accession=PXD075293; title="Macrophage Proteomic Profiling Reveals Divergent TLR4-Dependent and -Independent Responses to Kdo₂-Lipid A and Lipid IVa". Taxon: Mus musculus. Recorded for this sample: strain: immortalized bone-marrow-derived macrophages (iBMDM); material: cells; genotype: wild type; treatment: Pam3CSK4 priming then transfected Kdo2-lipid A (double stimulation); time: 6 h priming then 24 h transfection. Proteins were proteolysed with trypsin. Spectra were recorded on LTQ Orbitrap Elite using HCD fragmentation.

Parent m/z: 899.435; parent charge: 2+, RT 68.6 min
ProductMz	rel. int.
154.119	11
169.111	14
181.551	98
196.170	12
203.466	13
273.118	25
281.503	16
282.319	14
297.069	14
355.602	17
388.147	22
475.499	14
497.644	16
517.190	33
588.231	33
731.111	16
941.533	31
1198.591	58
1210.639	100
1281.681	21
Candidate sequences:
#1 (+57.02)-SQDEAPGDPTQQLNLK: 40%
Assigned peaks: 1210.639: y(11), 517.190: b(4), 588.231: b(5), 941.533: y(8), 273.118: b(2), 388.147: b(3), 1281.681: y(12)